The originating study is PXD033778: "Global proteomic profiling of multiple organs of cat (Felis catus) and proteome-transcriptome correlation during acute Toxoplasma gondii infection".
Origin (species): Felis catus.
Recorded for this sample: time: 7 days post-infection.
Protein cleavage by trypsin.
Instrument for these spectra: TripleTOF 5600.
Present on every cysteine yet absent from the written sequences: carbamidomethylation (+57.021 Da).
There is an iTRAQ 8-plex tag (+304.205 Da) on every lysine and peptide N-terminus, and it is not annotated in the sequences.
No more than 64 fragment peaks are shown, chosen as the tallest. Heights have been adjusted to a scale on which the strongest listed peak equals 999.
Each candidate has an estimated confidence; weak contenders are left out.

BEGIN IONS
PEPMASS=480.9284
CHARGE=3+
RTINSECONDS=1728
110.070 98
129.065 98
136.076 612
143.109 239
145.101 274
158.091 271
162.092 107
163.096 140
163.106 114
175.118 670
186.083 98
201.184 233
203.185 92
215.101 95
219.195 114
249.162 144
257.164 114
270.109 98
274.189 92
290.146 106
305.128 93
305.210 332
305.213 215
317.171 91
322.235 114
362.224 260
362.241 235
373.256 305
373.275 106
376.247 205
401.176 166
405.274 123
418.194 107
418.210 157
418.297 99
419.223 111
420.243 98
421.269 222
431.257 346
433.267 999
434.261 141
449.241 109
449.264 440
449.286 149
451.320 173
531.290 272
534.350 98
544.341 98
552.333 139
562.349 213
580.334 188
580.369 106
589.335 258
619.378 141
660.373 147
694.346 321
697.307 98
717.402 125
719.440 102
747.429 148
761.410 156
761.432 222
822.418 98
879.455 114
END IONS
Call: GSIGQYIQDR
Probability correct: 0.99
Calculated monoisotopic mass: 1439.7675 Da; Precursor mass error: -2.9 ppm; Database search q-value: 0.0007; From protein: Ubiquitin carboxyl-terminal hydrolase CYLD (CYLD, A0A2I2UEI7); Measured neutral mass: 1439.763 Da
Fragment assignments: y1 at 175.12; y2 at 290.15; y3 at 418.21; y4 at 531.29; y5 at 694.35; y6 at 822.42; b1 at 362.24; b2 at 449.26; b3 at 562.35; b4 at 619.38; b5 at 747.43; y1-NH3 at 158.09; y3-NH3 at 401.18; b2-H2O at 431.26; b3-H2O at 544.34; a2 at 421.27; a3 at 534.35; immonium Y at 136.08; tag ion at 305.21